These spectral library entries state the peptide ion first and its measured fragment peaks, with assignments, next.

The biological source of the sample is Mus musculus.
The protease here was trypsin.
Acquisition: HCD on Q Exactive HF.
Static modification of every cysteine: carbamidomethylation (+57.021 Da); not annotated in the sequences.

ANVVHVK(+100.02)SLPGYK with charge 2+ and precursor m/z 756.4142
102.055 17
110.072 20 Imm-H
126.055 8
129.102 40 y_1-H2O+
130.086 17 y_1-NH3+
136.076 34 Imm-Y
147.113 25 y_1+
149.045 4
155.081 9
169.061 6 b_2-NH3+
169.134 9
171.077 7
175.119 11
184.097 13
186.087 47 b_2+
186.124 6
189.086 9
197.129 4
199.071 10
204.134 20
209.092 4
209.140 5
216.758 7
216.785 9
217.083 6
230.150 11
237.135 11
239.095 5
250.119 6
257.161 5 a_3+
275.172 5
278.114 4
285.155 37 b_3+
287.151 5
290.150 5
294.183 5
295.104 7
295.141 5
297.135 5
299.061 17
310.176 11 y_2+
313.115 18
313.152 7
318.147 6 int. PGY
331.123 10
359.029 8
367.195 7 y_3+
372.223 35
384.225 4 b_4+
399.248 5
408.223 6
415.039 4
425.241 6
426.235 6
441.246 9
447.774 14
448.185 9
449.255 27
464.250 42 y_4+
466.195 4
473.272 16
476.180 6
493.291 5 a_5+
497.781 100
501.242 5
521.283 13 b_5+
526.290 5 int. K(+100.02)SLP
527.283 5
537.269 6
542.294 5
554.329 7
555.274 18
559.216 4
560.200 5
564.806 10 y_9++
577.227 11
605.327 7 y_10-H2O++
614.342 6 y_10++
620.350 13 b_6+
623.341 19
637.375 4
647.356 5
664.370 5 y_6+
665.365 10
683.371 17 b_12++
701.384 11
747.881 4
784.426 7
791.429 5
800.448 6
848.456 7 b_7+
866.466 5
892.471 7 y_7+
894.534 5
897.503 28
976.541 4
991.551 5 y_8+
994.556 43
1030.563 6 b_9-H2O+
1128.611 8 y_9+
Confidence: 0.90

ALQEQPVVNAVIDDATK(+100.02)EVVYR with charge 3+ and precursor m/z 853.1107
101.071 47 Imm-Q
110.072 8
120.081 9
129.066 5
129.102 10
136.076 10 Imm-Y
157.133 44 a_2+
158.092 13 y_1-NH3+
169.133 27 int. PV-CO
175.119 75 y_1+
183.113 4
184.097 47
185.128 35 b_2+
185.165 8 int. VI-CO
186.087 13 int. NA
197.128 28 int. PV
201.124 6 int. ID-CO
212.103 5
213.160 5 int. VI
214.118 19 int. VN
229.118 10 int. ID
231.061 5 int. DD
240.098 10 int. QE-H2O
241.081 14
242.150 12 int. LQ
258.108 38 int. QE
268.165 5
275.134 6
285.155 41 int. VNA
296.197 19 int. PVV
302.099 5 int. DDA
311.135 6
312.155 5 int. TK(+100.02)-H2O
313.187 46 b_3+
321.155 12 y_2-NH3+
325.188 6 int. QPV
328.187 6 int. VID
330.166 9 int. TK(+100.02)
338.182 100 y_2+
344.145 13 int. IDD
358.160 10 int. K(+100.02)E
368.157 16 int. QEQ-H2O
369.138 17
383.709 6
384.223 10 int. VVNA
386.166 29 int. QEQ
398.248 4
410.240 29 int. PVVN
424.211 5
424.718 5
425.207 4 b_4-NH3+
433.722 8
437.251 81 y_3+
440.179 6
442.230 32 b_4+
447.239 6 y_6++
453.283 5
457.209 7
459.204 5
459.269 11
464.251 9
481.277 41 int. PVVNA
490.266 8
497.764 6 y_7++
525.783 15
535.330 5
536.319 46 y_4+
552.263 5
553.263 6 b_5-NH3+
563.317 6
570.288 41 b_5+
580.346 19 int. PVVNAV
582.281 5 y_9-NH3++
592.308 9
665.361 58 y_5+
667.351 7
738.385 6
766.411 19 b_7+
793.457 6
849.413 7
865.480 15 b_8+
866.473 9
893.474 30 y_6+
895.497 5
923.491 5
979.519 8 b_9+
994.520 35 y_7+
1033.531 5 b_10-NH3+
1050.556 22 b_10+
1065.558 21 y_8+
1149.626 6 b_11+
1180.587 19 y_9+
1195.597 5
1277.600 7 y_10-H2O+
1295.611 41 y_10+
1308.688 4
1390.684 7 y_11-H2O+
1408.694 32 y_11+
1507.772 5 y_12+
1508.754 5
Confidence: 0.90